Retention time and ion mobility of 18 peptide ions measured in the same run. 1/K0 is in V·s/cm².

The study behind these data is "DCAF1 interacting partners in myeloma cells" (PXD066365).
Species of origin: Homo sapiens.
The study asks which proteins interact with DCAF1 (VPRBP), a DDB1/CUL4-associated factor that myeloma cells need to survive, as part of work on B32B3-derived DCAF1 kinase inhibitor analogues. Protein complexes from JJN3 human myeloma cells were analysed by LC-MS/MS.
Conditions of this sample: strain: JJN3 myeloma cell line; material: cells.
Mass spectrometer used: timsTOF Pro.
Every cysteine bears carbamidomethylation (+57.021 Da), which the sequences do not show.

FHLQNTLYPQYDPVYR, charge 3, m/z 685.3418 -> 1/K0 0.878, RT 84.5 min
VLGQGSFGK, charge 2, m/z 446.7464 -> 1/K0 0.772, RT 42.0 min
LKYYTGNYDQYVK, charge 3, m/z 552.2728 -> 1/K0 0.828, RT 62.0 min
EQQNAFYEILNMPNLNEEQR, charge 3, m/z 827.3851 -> 1/K0 0.944, RT 104.2 min
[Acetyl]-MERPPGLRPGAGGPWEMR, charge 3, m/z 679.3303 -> 1/K0 0.855, RT 79.1 min
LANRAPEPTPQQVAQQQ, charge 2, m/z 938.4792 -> 1/K0 1.094, RT 48.6 min
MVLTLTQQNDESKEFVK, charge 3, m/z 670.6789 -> 1/K0 0.914, RT 71.4 min
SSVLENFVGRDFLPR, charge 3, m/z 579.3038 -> 1/K0 0.826, RT 96.5 min
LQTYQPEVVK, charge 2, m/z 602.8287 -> 1/K0 0.890, RT 51.3 min
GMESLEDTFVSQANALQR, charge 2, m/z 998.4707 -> 1/K0 1.148, RT 96.5 min
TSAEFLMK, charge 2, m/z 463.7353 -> 1/K0 0.785, RT 53.5 min
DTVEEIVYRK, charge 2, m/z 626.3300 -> 1/K0 0.925, RT 54.9 min
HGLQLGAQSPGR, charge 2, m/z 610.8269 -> 1/K0 0.906, RT 37.6 min
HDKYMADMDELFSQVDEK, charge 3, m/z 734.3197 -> 1/K0 0.880, RT 90.0 min
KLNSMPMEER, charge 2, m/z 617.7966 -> 1/K0 0.905, RT 38.1 min
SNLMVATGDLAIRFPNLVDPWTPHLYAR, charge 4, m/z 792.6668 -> 1/K0 1.018, RT 109.1 min
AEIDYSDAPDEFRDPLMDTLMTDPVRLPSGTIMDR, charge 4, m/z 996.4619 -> 1/K0 0.984, RT 109.0 min
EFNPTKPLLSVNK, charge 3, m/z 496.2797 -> 1/K0 0.820, RT 66.9 min